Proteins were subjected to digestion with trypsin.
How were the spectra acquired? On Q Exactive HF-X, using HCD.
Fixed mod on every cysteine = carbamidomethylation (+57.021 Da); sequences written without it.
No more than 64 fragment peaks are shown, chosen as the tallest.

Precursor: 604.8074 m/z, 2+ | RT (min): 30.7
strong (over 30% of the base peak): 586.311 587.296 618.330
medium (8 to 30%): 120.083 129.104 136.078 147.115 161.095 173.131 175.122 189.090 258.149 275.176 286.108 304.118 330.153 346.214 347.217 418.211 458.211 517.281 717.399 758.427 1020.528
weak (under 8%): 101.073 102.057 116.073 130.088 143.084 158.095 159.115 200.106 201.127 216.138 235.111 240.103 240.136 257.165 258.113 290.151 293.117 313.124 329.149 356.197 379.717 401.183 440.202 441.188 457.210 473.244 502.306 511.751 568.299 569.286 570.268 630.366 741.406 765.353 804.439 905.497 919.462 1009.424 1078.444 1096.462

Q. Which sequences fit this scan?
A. TSDFQQNIQK 99%

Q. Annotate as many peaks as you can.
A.
imm(Q): 101.073
imm(F): 120.083
y_1-H2O: 129.104
y_1-NH3: 130.088
y_1: 147.115
a_2: 161.095
b_2: 189.090
y_2-H2O: 257.165
y_2-NH3: 258.149
y_2: 275.176
b_3-H2O: 286.108
b_3: 304.118
y_6^2: 379.717
y_4: 502.306
y_5: 630.366
y_6-NH3: 741.406
y_6: 758.427
y_7: 905.497
y_8: 1020.528